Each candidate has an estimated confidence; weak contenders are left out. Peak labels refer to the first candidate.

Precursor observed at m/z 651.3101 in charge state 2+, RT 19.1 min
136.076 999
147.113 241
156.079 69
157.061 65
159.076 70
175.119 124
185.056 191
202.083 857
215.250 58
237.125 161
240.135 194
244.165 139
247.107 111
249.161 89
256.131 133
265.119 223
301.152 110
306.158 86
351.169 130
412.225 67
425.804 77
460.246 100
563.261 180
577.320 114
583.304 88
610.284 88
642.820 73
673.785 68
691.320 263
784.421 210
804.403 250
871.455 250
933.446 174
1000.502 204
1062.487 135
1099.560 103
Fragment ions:
m/z 175.119: y1 +R
m/z 306.158: y2 +M
m/z 563.261: y4 +EQ
m/z 691.320: y5 +Q
m/z 804.403: y6 +L
m/z 933.446: y7 +E
m/z 1062.487: y8 +E
m/z 240.135: b2 +[Gln->pyro-Glu]-QK
m/z 351.169: b3-H2O
Interpretation: [Gln->pyro-Glu]-QKEELQEQMR (strong)
Modified residues: cyclisation to pyroglutamate on the N-terminus; Calculated mass: 1300.6082 Da; Explained intensity: 24%; Bond coverage: 7 of 9

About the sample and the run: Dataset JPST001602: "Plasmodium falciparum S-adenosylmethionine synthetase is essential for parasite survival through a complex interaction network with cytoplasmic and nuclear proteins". Sample conditions: organism: Plasmodium falciparum; strain: NF54; extract: streptavidin pull-down of biotinylated proteins; method: nanoLC-MS/MS Orbitrap Exploris 480 DDA positive mode. The peptides come from proteins digested with trypsin. Fragmentation type: HCD.